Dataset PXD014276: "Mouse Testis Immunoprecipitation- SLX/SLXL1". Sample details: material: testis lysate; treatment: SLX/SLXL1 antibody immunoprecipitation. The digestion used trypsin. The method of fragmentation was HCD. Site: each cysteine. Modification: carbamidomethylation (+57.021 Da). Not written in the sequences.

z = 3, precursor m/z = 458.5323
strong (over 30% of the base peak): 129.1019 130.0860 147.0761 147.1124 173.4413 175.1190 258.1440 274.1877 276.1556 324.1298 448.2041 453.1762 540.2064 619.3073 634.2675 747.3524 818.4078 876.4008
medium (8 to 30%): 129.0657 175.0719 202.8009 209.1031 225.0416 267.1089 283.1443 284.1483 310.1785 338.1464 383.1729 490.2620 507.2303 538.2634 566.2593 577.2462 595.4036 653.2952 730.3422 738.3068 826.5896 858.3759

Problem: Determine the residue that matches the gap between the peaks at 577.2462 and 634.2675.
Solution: Observed 57.0213, residue mass 57.0215, matched to glycine (G).

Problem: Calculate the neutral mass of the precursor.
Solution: 1372.575 Da, found by subtracting 1.00728 from the m/z and multiplying the difference by 3.

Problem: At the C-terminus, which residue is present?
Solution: Lysine, written K.

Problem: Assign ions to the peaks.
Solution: y1 at 147.11, y2 at 276.16, y4 at 448.20, y5 at 577.25, y6 at 634.27, y7 at 747.35, y8 at 876.40, y9++ at 507.23, b2 at 175.07, y1-H2O at 129.10, y1-NH3 at 130.09, y2-H2O at 258.14, a2 at 147.08, int AH at 209.10, int HE at 267.11, int DAH at 324.13, int AHE at 338.15, int DAHE at 453.18

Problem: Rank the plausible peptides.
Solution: SSDAHELGEGDEK
Match confidence: 99%

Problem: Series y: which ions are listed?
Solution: y1, y2, y4, y5, y6, y7, y8 and y9.

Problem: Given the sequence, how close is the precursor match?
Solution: By calculation the m/z is 458.5320, which means an error of +0.6 ppm.